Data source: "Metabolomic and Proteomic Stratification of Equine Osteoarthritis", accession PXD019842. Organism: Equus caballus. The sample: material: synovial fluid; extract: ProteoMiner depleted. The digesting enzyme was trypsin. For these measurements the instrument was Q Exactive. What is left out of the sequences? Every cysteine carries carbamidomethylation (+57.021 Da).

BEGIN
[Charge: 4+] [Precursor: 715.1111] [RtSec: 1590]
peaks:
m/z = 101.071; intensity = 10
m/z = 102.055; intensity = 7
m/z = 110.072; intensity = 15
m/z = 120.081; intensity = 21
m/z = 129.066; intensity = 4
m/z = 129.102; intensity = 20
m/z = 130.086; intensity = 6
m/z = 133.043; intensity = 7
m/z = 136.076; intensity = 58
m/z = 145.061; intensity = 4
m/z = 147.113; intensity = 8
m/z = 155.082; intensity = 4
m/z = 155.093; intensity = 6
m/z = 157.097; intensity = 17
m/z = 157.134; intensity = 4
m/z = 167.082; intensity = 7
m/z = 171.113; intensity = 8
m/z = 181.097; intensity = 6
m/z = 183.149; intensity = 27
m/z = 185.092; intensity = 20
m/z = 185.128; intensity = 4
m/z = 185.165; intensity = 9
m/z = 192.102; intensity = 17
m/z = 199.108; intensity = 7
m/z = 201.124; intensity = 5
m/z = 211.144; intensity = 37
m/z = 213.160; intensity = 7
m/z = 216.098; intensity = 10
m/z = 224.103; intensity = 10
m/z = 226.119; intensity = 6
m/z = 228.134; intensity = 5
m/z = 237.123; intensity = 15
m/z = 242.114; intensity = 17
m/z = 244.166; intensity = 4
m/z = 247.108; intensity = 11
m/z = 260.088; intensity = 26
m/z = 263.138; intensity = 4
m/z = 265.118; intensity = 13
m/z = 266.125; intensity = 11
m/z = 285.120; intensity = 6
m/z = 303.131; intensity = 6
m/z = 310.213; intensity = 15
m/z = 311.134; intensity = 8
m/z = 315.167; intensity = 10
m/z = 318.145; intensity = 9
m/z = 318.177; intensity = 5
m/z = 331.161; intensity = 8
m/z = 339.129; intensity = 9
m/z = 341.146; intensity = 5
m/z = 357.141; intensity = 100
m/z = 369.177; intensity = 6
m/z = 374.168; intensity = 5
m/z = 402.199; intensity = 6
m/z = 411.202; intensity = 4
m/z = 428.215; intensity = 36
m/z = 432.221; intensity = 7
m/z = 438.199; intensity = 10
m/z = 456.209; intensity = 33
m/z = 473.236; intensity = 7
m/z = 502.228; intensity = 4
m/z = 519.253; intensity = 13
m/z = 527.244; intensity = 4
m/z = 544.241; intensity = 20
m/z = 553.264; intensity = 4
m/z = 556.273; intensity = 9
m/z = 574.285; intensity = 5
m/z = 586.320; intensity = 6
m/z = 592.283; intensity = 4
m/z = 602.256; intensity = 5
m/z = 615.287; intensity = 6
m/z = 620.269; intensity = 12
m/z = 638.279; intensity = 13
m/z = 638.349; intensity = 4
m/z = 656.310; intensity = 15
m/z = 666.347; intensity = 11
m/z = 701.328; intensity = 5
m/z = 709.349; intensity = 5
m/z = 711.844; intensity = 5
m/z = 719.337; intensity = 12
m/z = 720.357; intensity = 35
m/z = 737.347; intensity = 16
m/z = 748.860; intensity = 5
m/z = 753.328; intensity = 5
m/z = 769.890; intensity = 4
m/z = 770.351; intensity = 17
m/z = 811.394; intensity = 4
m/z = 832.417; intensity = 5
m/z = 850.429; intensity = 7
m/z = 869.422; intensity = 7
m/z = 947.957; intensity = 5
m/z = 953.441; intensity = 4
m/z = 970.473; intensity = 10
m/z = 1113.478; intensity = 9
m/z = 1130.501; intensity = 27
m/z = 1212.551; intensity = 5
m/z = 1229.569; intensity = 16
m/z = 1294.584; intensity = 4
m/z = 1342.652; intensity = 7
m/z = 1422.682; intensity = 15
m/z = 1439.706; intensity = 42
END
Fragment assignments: y1 +K at 147.113; y3 +GN at 318.177; y4 +N at 432.221; y5 +S at 519.253; y6 +H at 656.310; y7 +N at 770.351; y8 +V at 869.422; y9 +T at 970.473; y10 +C at 1130.501; y11 +V at 1229.569; y11(2+) at 615.287; y12 +L at 1342.652; y13 +P at 1439.706; y13(2+) at 720.357; y14(2+) +V at 769.890; y18(2+) at 947.957; b2 +YT at 265.118; b6 at 638.279; b7 +V at 737.347; b8 +L at 850.429; y1-H2O at 129.102; y1-NH3 at 130.086; y5-NH3 at 502.228; y7-NH3 at 753.328; y9-NH3 at 953.441; y10-NH3 at 1113.478; y11-NH3 at 1212.551; y13-NH3 at 1422.682; y13-NH3(2+) at 711.844; b2-H2O at 247.108; b3-H2O at 318.145; b6-H2O at 620.269; b7-H2O at 719.337; b8-H2O at 832.417; a2 at 237.123; a7 at 709.349; int. PSG-H2O at 224.103; int. PSG at 242.114; int. SGD at 260.088; int. SSQ-H2O at 285.120; int. SSQ at 303.131; int. VPL at 310.213; int. SQV at 315.167; int. PSGD at 357.141; int. GDVP at 369.177; int. ASSQ at 374.168; int. SSQV at 402.199; int. PSGDV at 456.209; int. PSGDVP at 553.264; immonium Q at 101.071; immonium H at 110.072; immonium C(cam) at 133.043; immonium Y at 136.076
Likeliest peptide: YTASSQVLLPSGDVPLVCTVNHSNGNK
Est. probability: 0.99
Chemical formula: C122H197N35O42S
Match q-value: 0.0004
Organism: Equus caballus
Measured neutral mass: 2856.415 Da
Order not fixed by the main ion series: Y1-T2, A3-Q6, P10-D13, G25-N26